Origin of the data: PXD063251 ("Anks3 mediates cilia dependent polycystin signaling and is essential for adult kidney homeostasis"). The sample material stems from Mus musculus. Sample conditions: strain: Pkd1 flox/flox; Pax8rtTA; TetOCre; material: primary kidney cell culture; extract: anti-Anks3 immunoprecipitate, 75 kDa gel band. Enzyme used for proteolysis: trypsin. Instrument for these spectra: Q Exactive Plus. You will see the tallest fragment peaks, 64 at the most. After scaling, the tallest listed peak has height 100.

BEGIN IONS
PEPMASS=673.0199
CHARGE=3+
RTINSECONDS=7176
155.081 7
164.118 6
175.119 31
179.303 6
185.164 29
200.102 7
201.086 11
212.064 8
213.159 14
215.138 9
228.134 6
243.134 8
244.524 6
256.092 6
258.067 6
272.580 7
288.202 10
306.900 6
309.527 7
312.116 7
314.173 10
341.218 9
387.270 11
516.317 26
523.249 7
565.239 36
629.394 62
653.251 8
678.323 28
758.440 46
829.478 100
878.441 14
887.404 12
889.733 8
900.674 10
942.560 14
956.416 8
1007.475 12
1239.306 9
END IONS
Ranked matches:
#1 VIQAEGSDSSTLAEIEVLR	99%
Elemental formula: C85H145N23O33 | Calculated mass: 2016.0375 Da | Matched intensity: 65% | Bond coverage: 11 of 18 | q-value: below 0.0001
Ion assignments: 829.478 y7, 629.394 y5, 758.440 y6, 175.119 y1, 185.164 a2, 516.317 y4, 942.560 y8, 213.159 b2, 887.404 b9, 387.270 y3, 201.086 int. AE, 288.202 y2, 314.173 int. LAE, 341.218 b3, 215.138 int. TL, 243.134 int. EI, 200.102 int. QA